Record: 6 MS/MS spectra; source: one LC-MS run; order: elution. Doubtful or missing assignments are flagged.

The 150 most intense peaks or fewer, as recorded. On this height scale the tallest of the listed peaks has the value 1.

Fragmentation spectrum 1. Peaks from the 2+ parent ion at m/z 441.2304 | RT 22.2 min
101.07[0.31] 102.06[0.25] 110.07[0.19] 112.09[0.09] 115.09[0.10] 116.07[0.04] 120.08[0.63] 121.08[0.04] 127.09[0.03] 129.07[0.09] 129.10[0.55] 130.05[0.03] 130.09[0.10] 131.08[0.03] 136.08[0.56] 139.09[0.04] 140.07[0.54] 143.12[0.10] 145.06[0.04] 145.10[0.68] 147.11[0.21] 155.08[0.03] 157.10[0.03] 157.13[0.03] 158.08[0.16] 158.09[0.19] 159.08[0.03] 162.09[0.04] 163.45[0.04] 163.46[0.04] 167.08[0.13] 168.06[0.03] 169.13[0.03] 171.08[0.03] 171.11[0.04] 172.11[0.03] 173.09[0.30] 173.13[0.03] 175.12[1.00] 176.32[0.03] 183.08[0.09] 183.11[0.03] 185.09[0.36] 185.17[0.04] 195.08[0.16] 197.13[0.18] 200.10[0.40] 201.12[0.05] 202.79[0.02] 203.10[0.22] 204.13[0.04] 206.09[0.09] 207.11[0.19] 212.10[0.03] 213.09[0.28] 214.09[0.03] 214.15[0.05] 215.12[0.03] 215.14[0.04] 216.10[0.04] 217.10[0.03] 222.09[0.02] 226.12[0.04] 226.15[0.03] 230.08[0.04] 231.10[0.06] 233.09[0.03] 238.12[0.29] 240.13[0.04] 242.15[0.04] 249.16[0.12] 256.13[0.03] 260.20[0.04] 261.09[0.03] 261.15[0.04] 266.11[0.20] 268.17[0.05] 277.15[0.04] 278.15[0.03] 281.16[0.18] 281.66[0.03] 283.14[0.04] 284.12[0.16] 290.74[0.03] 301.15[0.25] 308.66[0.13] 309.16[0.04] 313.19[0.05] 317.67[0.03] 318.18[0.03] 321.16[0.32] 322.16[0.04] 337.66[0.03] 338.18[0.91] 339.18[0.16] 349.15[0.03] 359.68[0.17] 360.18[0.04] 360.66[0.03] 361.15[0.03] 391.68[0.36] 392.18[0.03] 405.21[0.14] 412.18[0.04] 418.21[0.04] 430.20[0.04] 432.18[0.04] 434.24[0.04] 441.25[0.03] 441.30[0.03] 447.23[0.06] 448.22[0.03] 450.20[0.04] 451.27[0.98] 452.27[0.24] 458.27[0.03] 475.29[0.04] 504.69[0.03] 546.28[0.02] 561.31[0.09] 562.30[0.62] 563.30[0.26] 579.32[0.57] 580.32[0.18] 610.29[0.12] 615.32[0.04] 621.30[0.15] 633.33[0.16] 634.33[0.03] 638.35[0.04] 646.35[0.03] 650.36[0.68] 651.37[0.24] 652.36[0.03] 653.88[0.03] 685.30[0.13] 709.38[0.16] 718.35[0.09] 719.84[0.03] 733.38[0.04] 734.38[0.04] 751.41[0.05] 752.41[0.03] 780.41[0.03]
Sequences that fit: {"ETAQIYR via the M+1 peak": "99%"}
Calculated mass: 879.4450 Da; Intensity explained: 56%; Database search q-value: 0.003
Peak labels: [(175.12, "y1"), (451.27, "y3"), (338.18, "y2"), (145.10, "int(TA-CO)"), (650.36, "y5"), (562.30, "y4-NH3"), (579.32, "y4"), (136.08, "Imm-Y"), (200.10, "int(AQ)"), (321.16, "y2-NH3"), (101.07, "Imm-Q"), (173.09, "int(TA)"), (213.09, "b2-H2O"), (563.30, "y4-NH3 M+1"), (301.15, "int(TAQ)"), (102.06, "a1"), (452.27, "y3 M+1"), (651.37, "y5 M+1"), (203.10, "a2"), (158.09, "y1-NH3"), (580.32, "y4 M+1"), (633.33, "y5-NH3"), (339.18, "y2 M+1"), (284.12, "b3-H2O"), (249.16, "int(IY-CO)"), (112.09, "Imm-R-NH3"), (231.10, "b2"), (214.15, "int(QI-CO)"), (751.41, "y6"), (313.19, "int(AQI)"), (412.18, "b4-H2O"), (283.14, "int(TAQ-H2O)"), (242.15, "int(QI)"), (322.16, "y2-NH3 M+1"), (434.24, "y3-NH3"), (277.15, "int(IY)"), (652.36, "y5 M+2"), (214.09, "b2-H2O M+1"), (155.08, "int(TA-H2O)"), (172.11, "int(AQ-CO)")]

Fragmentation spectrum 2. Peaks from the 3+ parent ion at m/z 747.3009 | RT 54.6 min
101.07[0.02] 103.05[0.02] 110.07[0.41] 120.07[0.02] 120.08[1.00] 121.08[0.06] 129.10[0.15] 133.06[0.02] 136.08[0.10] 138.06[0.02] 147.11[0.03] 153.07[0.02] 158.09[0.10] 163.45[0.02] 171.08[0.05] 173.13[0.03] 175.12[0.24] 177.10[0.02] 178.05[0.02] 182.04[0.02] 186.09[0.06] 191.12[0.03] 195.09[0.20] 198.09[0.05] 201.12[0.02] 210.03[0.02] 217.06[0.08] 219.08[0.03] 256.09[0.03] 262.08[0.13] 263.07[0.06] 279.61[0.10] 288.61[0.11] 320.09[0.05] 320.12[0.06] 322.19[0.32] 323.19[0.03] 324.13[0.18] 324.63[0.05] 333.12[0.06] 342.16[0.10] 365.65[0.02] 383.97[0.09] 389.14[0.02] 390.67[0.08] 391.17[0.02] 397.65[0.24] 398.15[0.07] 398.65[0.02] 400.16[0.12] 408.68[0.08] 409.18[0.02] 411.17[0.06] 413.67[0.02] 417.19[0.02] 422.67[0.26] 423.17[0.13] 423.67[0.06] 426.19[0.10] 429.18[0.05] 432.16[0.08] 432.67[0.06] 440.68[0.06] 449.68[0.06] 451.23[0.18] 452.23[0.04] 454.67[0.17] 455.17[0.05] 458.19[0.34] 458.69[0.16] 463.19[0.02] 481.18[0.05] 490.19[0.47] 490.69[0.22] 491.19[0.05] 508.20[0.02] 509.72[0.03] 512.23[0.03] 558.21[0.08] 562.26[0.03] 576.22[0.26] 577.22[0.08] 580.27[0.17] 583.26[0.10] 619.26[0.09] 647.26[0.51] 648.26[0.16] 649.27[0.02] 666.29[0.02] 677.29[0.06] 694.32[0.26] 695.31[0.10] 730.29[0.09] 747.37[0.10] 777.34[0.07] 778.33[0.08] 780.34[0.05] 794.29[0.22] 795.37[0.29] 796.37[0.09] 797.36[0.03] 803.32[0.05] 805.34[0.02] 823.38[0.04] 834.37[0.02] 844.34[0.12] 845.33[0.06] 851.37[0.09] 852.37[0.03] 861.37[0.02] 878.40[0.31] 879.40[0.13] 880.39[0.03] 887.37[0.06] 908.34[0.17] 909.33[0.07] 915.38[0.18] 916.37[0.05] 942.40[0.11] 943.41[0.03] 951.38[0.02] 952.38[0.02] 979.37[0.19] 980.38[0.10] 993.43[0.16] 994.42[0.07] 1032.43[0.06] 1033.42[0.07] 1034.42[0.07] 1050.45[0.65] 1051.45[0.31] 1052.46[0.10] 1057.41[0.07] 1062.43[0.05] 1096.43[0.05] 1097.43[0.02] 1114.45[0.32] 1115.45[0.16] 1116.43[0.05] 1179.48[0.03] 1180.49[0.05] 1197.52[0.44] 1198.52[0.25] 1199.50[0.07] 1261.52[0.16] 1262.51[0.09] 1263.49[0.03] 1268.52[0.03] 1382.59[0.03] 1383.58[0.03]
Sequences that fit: {"HGFSMAM[Dioxidation]NAFGDM[Oxidation]TNEEFR": "55%", "HGFSM[Dioxidation]AMNAFGDM[Oxidation]TNEEFR": "35%"}
The peaks do not settle the modification site.
Peak labels, assuming the first: [(120.08, "Imm-F"), (1050.45, "y9-CH4SO"), (490.19, "b9++"), (1197.52, "y10-CH4SO"), (110.07, "Imm-H"), (1114.45, "y9"), (322.19, "y2"), (878.40, "y7-CH4SO"), (1051.45, "y9-CH4SO M+1"), (795.37, "y6"), (694.32, "y5"), (1198.52, "y10-CH4SO M+1"), (397.65, "b7++"), (175.12, "y1"), (794.29, "b7"), (490.69, "b9++ M+1"), (195.09, "b2"), (979.37, "b9"), (451.23, "y3"), (908.34, "b8"), (454.67, "b8++"), (580.27, "y4"), (1115.45, "y9 M+1"), (1261.52, "y10"), (993.43, "y8-CH4SO"), (423.17, "int(GFSM)"), (879.40, "y7-CH4SO M+1"), (942.40, "y7"), (980.38, "b9 M+1"), (158.09, "y1-NH3"), (342.16, "b3"), (695.31, "y5 M+1"), (1052.46, "y9-CH4SO M+2"), (1262.51, "y10 M+1"), (796.37, "y6 M+1"), (778.33, "y6-NH3"), (909.33, "b8 M+1"), (398.15, "b7++ M+1"), (677.29, "y5-NH3"), (411.17, "b4-H2O"), (263.07, "int(DM[Oxidation])"), (121.08, "Imm-F M+1"), (186.09, "int(NA)"), (320.12, "int(FGD)"), (455.17, "b8++ M+1"), (1096.43, "y9-H2O"), (481.18, "b9-H2O++"), (320.09, "int(GDM[Oxidation])"), (491.19, "b9++ M+2"), (429.18, "b4"), (452.23, "y3 M+1"), (323.19, "y2 M+1"), (219.08, "int(SM)"), (562.26, "y4-H2O"), (1382.59, "y12-CH4SO"), (952.38, "a9 M+1"), (951.38, "a9"), (1097.43, "y9-H2O M+1"), (398.65, "b7++ M+2"), (463.19, "y7-NH3++")]

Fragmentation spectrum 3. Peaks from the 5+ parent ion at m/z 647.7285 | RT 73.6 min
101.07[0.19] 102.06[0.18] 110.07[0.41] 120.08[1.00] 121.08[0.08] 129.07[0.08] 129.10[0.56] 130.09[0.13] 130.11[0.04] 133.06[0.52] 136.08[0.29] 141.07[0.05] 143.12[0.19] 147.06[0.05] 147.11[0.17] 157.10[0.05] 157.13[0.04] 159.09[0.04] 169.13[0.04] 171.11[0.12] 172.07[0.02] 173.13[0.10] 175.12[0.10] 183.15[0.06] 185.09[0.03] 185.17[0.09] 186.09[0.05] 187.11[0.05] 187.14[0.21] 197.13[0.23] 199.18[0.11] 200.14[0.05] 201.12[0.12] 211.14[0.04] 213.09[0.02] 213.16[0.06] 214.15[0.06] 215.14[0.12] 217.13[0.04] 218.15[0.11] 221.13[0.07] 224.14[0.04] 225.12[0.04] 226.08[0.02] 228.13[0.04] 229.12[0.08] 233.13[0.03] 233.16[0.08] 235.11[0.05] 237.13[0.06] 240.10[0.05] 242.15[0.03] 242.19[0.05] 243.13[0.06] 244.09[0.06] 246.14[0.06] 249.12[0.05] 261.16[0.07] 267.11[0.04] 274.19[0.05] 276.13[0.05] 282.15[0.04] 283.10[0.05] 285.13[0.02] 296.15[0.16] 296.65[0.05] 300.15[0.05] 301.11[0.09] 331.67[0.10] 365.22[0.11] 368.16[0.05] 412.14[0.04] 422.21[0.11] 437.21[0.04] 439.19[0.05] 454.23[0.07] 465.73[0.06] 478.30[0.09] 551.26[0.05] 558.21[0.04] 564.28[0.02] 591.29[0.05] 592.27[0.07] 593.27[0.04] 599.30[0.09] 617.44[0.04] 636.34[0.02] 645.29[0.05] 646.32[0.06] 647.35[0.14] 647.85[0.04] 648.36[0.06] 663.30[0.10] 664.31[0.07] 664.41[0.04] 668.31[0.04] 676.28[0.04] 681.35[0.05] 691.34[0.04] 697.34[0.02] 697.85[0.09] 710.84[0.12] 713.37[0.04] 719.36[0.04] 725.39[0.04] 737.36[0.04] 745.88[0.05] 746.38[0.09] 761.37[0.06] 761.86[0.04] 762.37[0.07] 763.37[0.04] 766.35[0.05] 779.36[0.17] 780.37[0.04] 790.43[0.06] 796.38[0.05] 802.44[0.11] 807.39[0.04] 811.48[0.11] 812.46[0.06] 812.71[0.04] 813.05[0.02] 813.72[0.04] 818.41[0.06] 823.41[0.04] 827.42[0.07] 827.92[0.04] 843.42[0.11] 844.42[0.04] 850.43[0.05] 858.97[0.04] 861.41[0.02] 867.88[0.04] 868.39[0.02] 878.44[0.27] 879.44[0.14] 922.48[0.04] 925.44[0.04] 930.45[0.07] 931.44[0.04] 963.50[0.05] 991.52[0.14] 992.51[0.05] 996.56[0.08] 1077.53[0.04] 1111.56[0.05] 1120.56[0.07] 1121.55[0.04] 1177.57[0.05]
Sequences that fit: {"QLTEHAVEGDC[+71.0371]DFHVLKQDGQFSVLFAK via the M+2 peak": "85%"}
Peak labels: [(120.08, "Imm-F"), (129.10, "y1-H2O"), (110.07, "Imm-H"), (101.07, "a1"), (102.06, "Imm-E"), (147.11, "y1"), (296.15, "b5-H2O++"), (130.09, "y1-NH3"), (201.12, "y2-NH3"), (811.48, "y7"), (365.22, "y3"), (218.15, "y2"), (663.30, "b6-NH3"), (331.67, "b6-H2O++"), (478.30, "y4"), (301.11, "int(QDG)"), (121.08, "Imm-F M+1"), (996.56, "y9"), (762.37, "b7-NH3"), (592.27, "b5-NH3"), (454.23, "b4-H2O"), (664.31, "b6-NH3 M+1"), (214.15, "a2"), (790.43, "y14++"), (368.16, "int(TEH)"), (591.29, "b5-H2O"), (1111.56, "y10"), (296.65, "b5-H2O++ M+1"), (200.14, "y2-H2O"), (300.15, "int(AVE)"), (439.19, "int(TEHA)"), (130.11, "y1-H2O M+1"), (676.28, "b12-H2O++"), (867.88, "b15-H2O++"), (763.37, "b7-NH3 M+1"), (225.12, "b2-NH3"), (593.27, "b5-NH3 M+1"), (437.21, "int(EHAV)"), (664.41, "y6"), (224.14, "b2-H2O"), (858.97, "y15++"), (242.15, "b2")]

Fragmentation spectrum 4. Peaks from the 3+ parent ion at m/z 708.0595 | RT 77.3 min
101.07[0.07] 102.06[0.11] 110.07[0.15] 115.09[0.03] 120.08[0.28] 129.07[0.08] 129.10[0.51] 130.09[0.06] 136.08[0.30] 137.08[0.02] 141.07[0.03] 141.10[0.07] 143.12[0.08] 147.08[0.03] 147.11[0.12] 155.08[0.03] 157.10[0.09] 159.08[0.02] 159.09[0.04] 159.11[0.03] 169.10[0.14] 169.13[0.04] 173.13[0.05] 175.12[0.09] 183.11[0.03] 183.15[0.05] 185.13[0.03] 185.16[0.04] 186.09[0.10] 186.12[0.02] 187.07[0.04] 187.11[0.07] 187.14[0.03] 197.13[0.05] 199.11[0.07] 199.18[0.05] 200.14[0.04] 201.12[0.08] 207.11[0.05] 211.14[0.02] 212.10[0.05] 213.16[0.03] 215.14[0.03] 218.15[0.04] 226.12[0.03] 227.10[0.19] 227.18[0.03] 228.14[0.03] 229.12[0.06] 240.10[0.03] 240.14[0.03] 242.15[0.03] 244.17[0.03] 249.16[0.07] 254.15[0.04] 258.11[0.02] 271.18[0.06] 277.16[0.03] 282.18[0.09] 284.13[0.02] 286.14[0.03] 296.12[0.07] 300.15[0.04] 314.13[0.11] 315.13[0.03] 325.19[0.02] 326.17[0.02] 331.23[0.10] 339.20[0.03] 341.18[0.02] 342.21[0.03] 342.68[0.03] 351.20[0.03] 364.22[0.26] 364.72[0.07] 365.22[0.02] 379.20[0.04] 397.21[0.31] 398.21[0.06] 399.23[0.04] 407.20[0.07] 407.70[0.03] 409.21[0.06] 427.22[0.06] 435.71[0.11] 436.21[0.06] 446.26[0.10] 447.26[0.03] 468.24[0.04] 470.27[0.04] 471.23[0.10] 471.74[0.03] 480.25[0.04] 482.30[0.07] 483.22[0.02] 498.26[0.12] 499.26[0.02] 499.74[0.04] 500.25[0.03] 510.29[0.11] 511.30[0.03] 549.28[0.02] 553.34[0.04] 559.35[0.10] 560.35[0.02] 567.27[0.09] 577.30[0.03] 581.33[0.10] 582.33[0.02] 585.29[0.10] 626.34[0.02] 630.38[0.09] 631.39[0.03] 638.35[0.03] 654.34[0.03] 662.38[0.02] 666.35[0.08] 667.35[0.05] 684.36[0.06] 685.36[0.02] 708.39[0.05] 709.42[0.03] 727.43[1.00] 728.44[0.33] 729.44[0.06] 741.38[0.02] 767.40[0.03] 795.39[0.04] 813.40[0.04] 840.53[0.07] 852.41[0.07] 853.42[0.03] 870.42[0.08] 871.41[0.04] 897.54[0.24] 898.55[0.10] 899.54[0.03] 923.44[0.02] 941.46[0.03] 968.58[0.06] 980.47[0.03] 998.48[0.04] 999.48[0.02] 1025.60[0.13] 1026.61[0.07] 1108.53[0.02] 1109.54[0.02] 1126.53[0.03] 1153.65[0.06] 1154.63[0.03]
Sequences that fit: {"GVPESLASVEGAGAGLPALDLAK": "80%", "GVPESLASEVGAGAGLPALDLAK": "5%"}
The order of two neighbouring residues is in doubt.
Peak labels, assuming the first: [(727.43, "y7"), (129.10, "a2"), (728.44, "y7 M+1"), (397.21, "int(PALD)"), (364.22, "y7++"), (897.54, "y9"), (1025.60, "y11"), (498.26, "int(PESLA)"), (147.11, "y1"), (102.06, "Imm-E"), (510.29, "int(PALDL)"), (314.13, "int(PES)"), (581.33, "int(PALDLA)"), (331.23, "y3"), (585.29, "int(PESLAS)"), (559.35, "y5"), (186.09, "int(GAG)"), (898.55, "y9 M+1"), (446.26, "y4"), (157.10, "b2"), (282.18, "int(LPA)"), (630.38, "y6"), (201.12, "y2-NH3"), (364.72, "y7++ M+1"), (1026.61, "y11 M+1"), (296.12, "int(PES-H2O)"), (729.44, "y7 M+2"), (427.22, "int(PESL)"), (130.09, "y1-NH3"), (398.21, "int(PALD) M+1"), (1153.65, "y13"), (968.58, "y10"), (218.15, "y2"), (300.15, "int(ALD)"), (200.14, "y2-H2O"), (254.15, "b3"), (339.20, "int(AGLP)"), (286.14, "int(VEG)"), (511.30, "int(PALDL) M+1"), (631.39, "y6 M+1"), (654.34, "b7"), (242.15, "int(AGL)"), (240.10, "int(EGA-H2O)"), (447.26, "y4 M+1"), (582.33, "int(PALDLA) M+1"), (741.38, "b8"), (560.35, "y5 M+1"), (499.26, "int(PESLA) M+1"), (326.17, "int(VPE)"), (258.11, "int(EGA)"), (365.22, "y7++ M+2")]

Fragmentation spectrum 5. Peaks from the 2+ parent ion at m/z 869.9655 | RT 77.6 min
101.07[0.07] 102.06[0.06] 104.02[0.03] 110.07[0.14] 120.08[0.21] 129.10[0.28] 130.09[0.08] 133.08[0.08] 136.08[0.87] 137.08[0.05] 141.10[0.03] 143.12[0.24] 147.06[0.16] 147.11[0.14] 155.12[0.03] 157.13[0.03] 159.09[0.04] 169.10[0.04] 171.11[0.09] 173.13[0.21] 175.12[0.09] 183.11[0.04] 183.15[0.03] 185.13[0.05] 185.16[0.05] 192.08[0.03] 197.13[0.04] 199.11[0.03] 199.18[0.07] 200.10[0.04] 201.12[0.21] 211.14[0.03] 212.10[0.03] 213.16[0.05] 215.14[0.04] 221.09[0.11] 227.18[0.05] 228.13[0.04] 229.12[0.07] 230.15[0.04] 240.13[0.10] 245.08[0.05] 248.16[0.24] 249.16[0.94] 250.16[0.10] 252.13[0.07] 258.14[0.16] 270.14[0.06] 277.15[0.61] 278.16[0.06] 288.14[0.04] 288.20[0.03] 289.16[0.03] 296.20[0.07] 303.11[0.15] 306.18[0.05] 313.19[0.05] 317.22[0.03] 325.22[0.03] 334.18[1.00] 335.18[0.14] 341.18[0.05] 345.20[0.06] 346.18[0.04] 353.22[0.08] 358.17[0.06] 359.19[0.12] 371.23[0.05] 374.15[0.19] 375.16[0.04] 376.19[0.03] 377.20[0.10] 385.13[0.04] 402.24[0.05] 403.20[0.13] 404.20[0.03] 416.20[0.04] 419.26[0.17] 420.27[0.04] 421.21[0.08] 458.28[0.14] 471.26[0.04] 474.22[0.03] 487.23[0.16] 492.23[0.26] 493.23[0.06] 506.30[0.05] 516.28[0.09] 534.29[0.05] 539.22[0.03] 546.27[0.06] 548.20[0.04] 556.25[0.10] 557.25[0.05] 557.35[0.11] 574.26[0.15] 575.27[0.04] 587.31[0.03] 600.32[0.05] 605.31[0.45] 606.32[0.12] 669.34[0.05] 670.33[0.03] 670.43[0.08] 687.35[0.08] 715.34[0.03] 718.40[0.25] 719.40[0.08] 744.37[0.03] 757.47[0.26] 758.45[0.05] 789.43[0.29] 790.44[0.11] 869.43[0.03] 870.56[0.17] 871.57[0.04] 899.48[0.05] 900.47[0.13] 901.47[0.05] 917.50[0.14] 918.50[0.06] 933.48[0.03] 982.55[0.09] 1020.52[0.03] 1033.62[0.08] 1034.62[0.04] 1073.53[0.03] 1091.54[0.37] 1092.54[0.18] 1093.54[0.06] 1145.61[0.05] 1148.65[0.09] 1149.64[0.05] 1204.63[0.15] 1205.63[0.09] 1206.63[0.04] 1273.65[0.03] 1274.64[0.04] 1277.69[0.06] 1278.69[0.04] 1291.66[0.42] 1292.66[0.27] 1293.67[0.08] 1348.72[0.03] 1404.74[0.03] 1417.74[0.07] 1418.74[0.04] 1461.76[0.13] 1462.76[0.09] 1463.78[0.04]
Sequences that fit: {"LYGISLC[+71.0371]QAILDETK via the M+1 peak": "90%"}
Peak labels: [(334.18, "b3"), (249.16, "a2"), (136.08, "Imm-Y"), (277.15, "b2"), (605.31, "y5"), (1291.66, "y11"), (1091.54, "y9"), (789.43, "y7"), (129.10, "y1-H2O"), (1292.66, "y11 M+1"), (492.23, "y4"), (718.40, "y6"), (143.12, "int(GI-CO)"), (248.16, "y2"), (201.12, "int(IS)"), (173.13, "int(IS-CO)"), (374.15, "int(C[+71.0371]QA)"), (1092.54, "y9 M+1"), (487.23, "int(LC[+71.0371]QA)"), (258.14, "int(GIS)"), (303.11, "int(C[+71.0371]Q)"), (1204.63, "y10"), (147.11, "y1"), (335.18, "b3 M+1"), (917.50, "y8"), (1461.76, "y13"), (900.47, "y8-NH3"), (606.32, "y5 M+1"), (359.19, "y3-H2O"), (221.09, "int(YG)"), (790.44, "y7 M+1"), (240.13, "int(GIS-H2O)"), (250.16, "a2 M+1"), (377.20, "y3"), (1462.76, "y13 M+1"), (1205.63, "y10 M+1"), (516.28, "b5-H2O"), (171.11, "int(GI)"), (1293.67, "y11 M+2"), (421.21, "int(YGIS)"), (719.40, "y6 M+1"), (130.09, "y1-NH3"), (101.07, "Imm-Q"), (229.12, "int(LD)"), (199.18, "int(IL-CO)"), (493.23, "y4 M+1"), (278.16, "b2 M+1"), (918.50, "y8 M+1"), (102.06, "Imm-E"), (546.27, "y9++"), (1093.54, "y9 M+2"), (137.08, "Imm-Y M+1"), (371.23, "int(GISL)"), (506.30, "a5"), (227.18, "int(IL)"), (185.13, "int(AI)"), (313.19, "int(QAI)"), (245.08, "int(DE)"), (899.48, "y8-H2O"), (534.29, "b5"), (306.18, "a3"), (901.47, "y8-NH3 M+1"), (230.15, "y2-H2O"), (288.14, "int(LC[+71.0371])"), (183.11, "int(IS-H2O)"), (1463.78, "y13 M+2"), (1274.64, "y11-NH3"), (1206.63, "y10 M+2"), (200.10, "int(QA)"), (1020.52, "b9"), (1273.65, "y11-H2O"), (587.31, "y5-H2O"), (157.13, "int(AI-CO)"), (1073.53, "y9-H2O"), (1404.74, "y12")]

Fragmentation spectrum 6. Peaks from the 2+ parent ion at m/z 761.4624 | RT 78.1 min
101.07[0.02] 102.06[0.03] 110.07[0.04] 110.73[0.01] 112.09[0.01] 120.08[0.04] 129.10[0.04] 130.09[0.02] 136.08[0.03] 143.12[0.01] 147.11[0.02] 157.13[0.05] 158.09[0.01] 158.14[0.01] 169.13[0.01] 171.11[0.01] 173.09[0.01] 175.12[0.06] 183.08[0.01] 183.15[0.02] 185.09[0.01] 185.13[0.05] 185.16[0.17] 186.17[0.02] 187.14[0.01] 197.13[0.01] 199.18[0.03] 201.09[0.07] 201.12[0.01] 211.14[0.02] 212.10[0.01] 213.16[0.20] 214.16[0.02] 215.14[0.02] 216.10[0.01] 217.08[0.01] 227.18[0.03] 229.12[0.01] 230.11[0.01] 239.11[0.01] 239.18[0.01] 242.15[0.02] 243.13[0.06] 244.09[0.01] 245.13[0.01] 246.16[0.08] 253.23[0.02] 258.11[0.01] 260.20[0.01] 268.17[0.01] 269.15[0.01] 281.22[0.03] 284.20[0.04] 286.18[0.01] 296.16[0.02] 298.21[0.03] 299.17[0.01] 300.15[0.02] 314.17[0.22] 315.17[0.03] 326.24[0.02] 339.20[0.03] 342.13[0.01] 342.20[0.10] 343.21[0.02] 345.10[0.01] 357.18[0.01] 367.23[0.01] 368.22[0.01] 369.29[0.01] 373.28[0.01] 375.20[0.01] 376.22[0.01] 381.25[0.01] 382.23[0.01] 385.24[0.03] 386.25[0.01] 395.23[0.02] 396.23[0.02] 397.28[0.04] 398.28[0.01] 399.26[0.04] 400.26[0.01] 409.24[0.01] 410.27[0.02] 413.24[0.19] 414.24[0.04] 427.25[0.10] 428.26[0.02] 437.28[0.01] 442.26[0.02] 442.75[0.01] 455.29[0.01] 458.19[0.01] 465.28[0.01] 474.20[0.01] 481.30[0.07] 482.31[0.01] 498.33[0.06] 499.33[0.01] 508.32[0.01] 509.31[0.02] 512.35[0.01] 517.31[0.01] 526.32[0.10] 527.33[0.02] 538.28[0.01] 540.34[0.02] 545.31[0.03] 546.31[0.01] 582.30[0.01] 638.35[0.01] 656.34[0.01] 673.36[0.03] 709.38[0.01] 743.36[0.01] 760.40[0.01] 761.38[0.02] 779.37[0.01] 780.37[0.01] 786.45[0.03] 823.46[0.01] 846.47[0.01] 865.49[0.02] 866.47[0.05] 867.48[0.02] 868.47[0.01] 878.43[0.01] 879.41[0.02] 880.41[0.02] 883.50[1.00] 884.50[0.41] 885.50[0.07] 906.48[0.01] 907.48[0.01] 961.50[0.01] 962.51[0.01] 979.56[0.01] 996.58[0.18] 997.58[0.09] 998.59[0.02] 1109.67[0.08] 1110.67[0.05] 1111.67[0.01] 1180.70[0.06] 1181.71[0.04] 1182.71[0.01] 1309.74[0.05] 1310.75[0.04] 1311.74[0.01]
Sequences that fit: {"VLEALIPLQGLEAR": "90%"}
Calculated mass: 1520.8926 Da; Intensity explained: 80%; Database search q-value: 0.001
Peak labels: [(883.50, "y8"), (884.50, "y8 M+1"), (314.17, "int(LEA)"), (213.16, "b2"), (413.24, "b4"), (996.58, "y9"), (185.16, "a2"), (342.20, "b3"), (526.32, "b5"), (427.25, "int(LEAL)"), (997.58, "y9 M+1"), (1109.67, "y10"), (246.16, "y2"), (201.09, "int(EA)"), (885.50, "y8 M+2"), (498.33, "a5"), (175.12, "y1"), (243.13, "int(LE)"), (1180.70, "y11"), (157.13, "int(AL-CO)"), (1309.74, "y12"), (1110.67, "y10 M+1"), (185.13, "int(AL)"), (866.47, "y8-NH3"), (1310.75, "y12 M+1"), (1181.71, "y11 M+1"), (414.24, "b4 M+1"), (102.06, "Imm-E"), (545.31, "y5"), (298.21, "int(ALI)"), (339.20, "int(PLQ)"), (315.17, "int(LEA) M+1"), (673.36, "y6"), (199.18, "int(LI-CO)"), (227.18, "int(LI)"), (385.24, "a4"), (786.45, "y7"), (998.59, "y9 M+2"), (296.16, "int(LEA-H2O)"), (527.33, "b5 M+1"), (183.15, "int(IP-CO)"), (428.26, "int(LEAL) M+1"), (300.15, "int(GLE)"), (101.07, "Imm-Q"), (865.49, "y8-H2O"), (509.31, "int(PLQGL)"), (395.23, "b4-H2O"), (242.15, "int(LQ)"), (215.14, "int(LE-CO)"), (396.23, "int(PLQG)"), (211.14, "int(IP)"), (867.48, "y8-NH3 M+1"), (442.26, "y8++"), (214.16, "b2 M+1"), (186.17, "a2 M+1"), (343.21, "b3 M+1"), (171.11, "int(GL)"), (143.12, "int(GL-CO)"), (656.34, "y6-NH3"), (638.35, "int(PLQGLE)"), (499.33, "a5 M+1"), (1111.67, "y10 M+2"), (173.09, "int(EA-CO)"), (979.56, "y9-NH3"), (508.32, "b5-H2O"), (546.31, "y5 M+1"), (158.09, "y1-NH3"), (1182.71, "y11 M+2"), (183.08, "int(EA-H2O)"), (375.20, "y3"), (386.25, "a4 M+1"), (299.17, "int(LQG)"), (158.14, "int(AL-CO) M+1"), (112.09, "Imm-R-NH3")]

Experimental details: Sample organism: Sus scrofa domesticus. Conditions of this sample: strain: primary endometrial cells; material: extracellular vesicles from cell culture medium; medium: DMEM without fetal bovine serum. Cleavage enzyme: trypsin. MS/MS acquired on Q Exactive.